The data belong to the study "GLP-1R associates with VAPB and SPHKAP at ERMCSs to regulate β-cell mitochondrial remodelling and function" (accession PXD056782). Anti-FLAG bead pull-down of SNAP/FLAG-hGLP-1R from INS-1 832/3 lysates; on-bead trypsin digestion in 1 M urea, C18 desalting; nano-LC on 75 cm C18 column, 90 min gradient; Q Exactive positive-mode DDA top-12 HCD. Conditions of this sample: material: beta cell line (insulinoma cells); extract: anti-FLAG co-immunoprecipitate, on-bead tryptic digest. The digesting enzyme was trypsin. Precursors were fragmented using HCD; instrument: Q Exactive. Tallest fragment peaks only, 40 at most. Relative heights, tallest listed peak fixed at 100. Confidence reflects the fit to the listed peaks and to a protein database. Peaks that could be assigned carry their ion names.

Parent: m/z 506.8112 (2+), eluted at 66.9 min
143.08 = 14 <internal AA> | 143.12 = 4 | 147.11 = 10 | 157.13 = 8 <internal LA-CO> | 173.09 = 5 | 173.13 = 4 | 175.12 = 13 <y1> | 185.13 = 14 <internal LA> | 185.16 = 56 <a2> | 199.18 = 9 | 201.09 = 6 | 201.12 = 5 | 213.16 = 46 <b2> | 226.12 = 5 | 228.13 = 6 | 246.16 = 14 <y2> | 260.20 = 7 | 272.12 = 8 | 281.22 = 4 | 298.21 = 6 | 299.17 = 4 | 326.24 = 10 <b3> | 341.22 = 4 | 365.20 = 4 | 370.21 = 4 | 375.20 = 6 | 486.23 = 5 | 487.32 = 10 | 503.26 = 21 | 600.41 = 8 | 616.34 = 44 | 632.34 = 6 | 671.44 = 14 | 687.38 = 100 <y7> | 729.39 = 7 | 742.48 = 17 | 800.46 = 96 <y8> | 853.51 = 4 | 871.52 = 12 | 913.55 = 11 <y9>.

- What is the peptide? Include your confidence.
  1. VLLELAGAAR (0.95)

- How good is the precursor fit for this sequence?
  The mass error is +0.2 ppm, as the calculated m/z is 506.8111.

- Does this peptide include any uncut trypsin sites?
  Zero missed sites.

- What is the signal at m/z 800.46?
  The signal at m/z 800.46 is annotated y8: the last 8 residues (LELAGAAR), charge 1+.